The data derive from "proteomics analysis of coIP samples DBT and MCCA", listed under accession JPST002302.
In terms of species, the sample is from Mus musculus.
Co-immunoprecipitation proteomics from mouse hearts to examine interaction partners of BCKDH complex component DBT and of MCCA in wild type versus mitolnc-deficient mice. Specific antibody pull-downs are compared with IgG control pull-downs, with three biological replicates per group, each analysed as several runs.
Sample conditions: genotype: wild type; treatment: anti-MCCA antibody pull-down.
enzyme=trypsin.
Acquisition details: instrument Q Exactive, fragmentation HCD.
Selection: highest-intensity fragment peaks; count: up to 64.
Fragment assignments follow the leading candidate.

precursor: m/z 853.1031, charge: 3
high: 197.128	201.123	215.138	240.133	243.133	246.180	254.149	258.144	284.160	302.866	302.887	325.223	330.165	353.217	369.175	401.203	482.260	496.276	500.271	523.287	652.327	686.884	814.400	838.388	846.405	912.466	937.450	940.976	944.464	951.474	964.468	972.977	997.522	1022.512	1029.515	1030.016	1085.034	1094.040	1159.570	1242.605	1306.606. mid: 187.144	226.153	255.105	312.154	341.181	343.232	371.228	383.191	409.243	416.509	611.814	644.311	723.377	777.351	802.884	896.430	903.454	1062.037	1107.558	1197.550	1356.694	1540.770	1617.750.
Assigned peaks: 246.18: y2+ +VK | 409.24: y3+ +Y | 523.29: y5+ +GG | 652.33: y6+ +E | 838.39: y8+ +GE | 951.47: y9+ +I | 1022.51: y10+ +A | 1159.57: y11+ +H | 1306.61: y12+ +M[+15.9949] | 802.88: y15++ +GQI | 846.41: y16++ +S | 944.46: y18++ +PV | 972.98: y19++ +G | 1029.52: y20++ +I | 1094.04: y21++ +E | 258.14: b3+ +VAS | 371.23: b4+ +I | 500.27: b5+ +E | 1242.61: y12-CH4SO+ | 1540.77: y15-CH4SO+ | 814.40: y16-CH4SO++ | 912.47: y18-CH4SO++ | 940.98: y19-CH4SO++ | 964.47: y19-NH3++ | 997.52: y20-CH4SO++ | 1062.04: y21-CH4SO++ | 1085.03: y21-H2O++ | 240.13: b3-H2O+ | 353.22: b4-H2O+ | 482.26: b5-H2O+ | 343.23: a4+ | 197.13: int. PV | 201.12: int. SI | 215.14: int. IE-CO | 243.13: int. IE | 254.15: int. GPV | 284.16: int. PVS | 312.15: int. SIE-H2O | 330.17: int. SIE | 341.18: int. GPVS | 401.20: int. ASIE | 1030.02: y20++ isotope
Proposed peptides:
  VASIEIGPVSGQIM[+15.9949]HAIGEEGGYVK - 99%
PTMs: oxidation on M14
Share of listed intensity explained: 80%
Bond coverage: 16 of 24
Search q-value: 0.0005
Source protein: Titin (Ttn, A2ASS6)
Position in protein: 33351-33375
Taxon: Mus musculus
Order taken from the database: V1-S3, P8-V9, G11-I13, G18-E19, V24-K25